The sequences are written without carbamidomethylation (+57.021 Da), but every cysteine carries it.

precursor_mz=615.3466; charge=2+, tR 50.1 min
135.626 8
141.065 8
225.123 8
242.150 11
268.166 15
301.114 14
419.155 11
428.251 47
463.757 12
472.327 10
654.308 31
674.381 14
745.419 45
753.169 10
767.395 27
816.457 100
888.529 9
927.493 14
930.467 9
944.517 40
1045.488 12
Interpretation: ATLQAASDILAR (90%)
Chemical formula: C52H92N16O18 | Monoisotopic mass: 1228.6776 Da | Error: +0.9 ppm | Cleavages seen: 5 of 11 | Taxon: Canis lupus | Stretches of unproven order: A1-L3, S7-D8, I9-R12
Marked peaks: 242.150 [int LQ], 268.166 [b3-H2O], 463.757 [y9-H2O(2+)], 472.327 [y4], 674.381 [y6], 745.419 [y7], 816.457 [y8], 927.493 [y9-NH3], 944.517 [y9]

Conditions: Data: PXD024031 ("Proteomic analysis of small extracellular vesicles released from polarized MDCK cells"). Sample organism: Canis lupus familiaris. Protease used: trypsin. The instrument in this experiment was Q Exactive.